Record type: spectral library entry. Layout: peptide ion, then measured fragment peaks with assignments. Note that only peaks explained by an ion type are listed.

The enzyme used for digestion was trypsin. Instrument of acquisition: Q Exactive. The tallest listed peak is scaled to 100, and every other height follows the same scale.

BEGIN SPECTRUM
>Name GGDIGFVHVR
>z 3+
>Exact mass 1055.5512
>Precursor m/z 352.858
1) (714.402;77) [y6]
2) (510.315;65) [y4]
3) (411.246;84) [y3]
4) (357.704;46) [y6++]
5) (329.192;11) [y5++]
6) (274.187;38) [y2]
7) (255.660;13) [y4++]
8) (230.075;8) [b3]
9) (206.127;14) [y3++]
10) (175.119;58) [y1]
11) (158.092;11) [y1-NH3]
12) (120.081;100) [imm. F]
13) (115.050;43) [b2]
14) (110.071;27) [imm. H]
END SPECTRUM
Match probability: 99%

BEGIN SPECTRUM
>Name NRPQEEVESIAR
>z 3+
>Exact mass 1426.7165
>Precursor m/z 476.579
1) (754.343;100) [b6]
2) (726.352;30) [a6]
3) (625.303;58) [b5]
4) (575.317;94) [y5]
5) (557.304;18) [y5-H2O]
6) (496.259;15) [b4]
7) (446.271;70) [y4]
8) (271.146;29) [b2]
9) (254.126;29) [b2-NH3]
10) (246.155;23) [y2]
11) (175.119;25) [y1]
12) (158.093;17) [y1-NH3]
END SPECTRUM
Match probability: 99%

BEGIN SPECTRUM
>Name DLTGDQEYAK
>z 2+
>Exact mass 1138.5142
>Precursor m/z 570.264
1) (911.414;22) [y8]
2) (810.366;21) [y7]
3) (753.336;9) [y6]
4) (638.314;10) [y5]
5) (621.289;3) [y5-NH3]
6) (430.159;3) [internal GDQE]
7) (381.213;18) [y3]
8) (274.102;3) [internal TGD]
9) (229.119;22) [b2]
10) (218.150;4) [y2]
11) (201.124;100) [a2]
12) (159.076;5) [internal TG]
13) (147.113;9) [y1]
14) (136.076;5) [imm. Y]
15) (130.086;5) [y1-NH3]
16) (129.102;12) [y1-H2O]
END SPECTRUM
Match probability: 99%

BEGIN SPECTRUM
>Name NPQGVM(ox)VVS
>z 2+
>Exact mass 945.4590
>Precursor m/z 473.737
1) (742.352;36) [b7]
2) (714.363;13) [a7]
3) (643.288;100) [b6]
4) (626.261;36) [b6-NH3]
5) (529.246;12) [internal PQGVM(ox)]
6) (496.250;97) [b5]
7) (479.223;15) [b5-NH3]
8) (397.184;11) [b4]
9) (322.148;72) [b3-H2O]
10) (205.118;11) [y2]
11) (187.107;21) [y2-H2O]
12) (106.051;29) [y1]
END SPECTRUM
Match probability: 99%